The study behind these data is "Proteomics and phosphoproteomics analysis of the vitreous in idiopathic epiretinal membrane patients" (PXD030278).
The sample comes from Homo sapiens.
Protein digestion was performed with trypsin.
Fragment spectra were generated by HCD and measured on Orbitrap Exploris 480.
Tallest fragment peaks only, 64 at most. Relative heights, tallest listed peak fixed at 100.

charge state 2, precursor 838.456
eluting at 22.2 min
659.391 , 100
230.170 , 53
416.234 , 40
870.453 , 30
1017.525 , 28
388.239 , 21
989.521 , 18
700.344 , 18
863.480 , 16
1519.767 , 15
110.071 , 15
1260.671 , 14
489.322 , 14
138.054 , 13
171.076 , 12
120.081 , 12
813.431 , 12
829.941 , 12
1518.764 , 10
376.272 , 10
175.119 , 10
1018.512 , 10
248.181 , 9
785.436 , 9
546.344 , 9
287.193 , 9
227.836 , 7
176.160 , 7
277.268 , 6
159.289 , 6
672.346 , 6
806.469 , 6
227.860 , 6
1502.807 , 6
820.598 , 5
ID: (tmt)-GEP(ox)GNIGFP(ox)GP(ox)K(tmt) [moderate, 70%]; something else [very weak, 30%]
Precursor neutral mass: 1674.897 Da
Assignments: 376.27 y1, 489.32 y2, 546.34 y3, 659.39 y4, 806.47 y5, 863.48 y6, 1260.67 y10, 287.19 b1, 416.23 b2, 700.34 b5, 813.43 b6, 870.45 b7, 1017.53 b8, 388.24 a2, 672.35 a5, 785.44 a6, 989.52 a8, 829.94 p-NH3++, 171.08 internal P(ox)G, 120.08 immonium F, 230.17 whole tag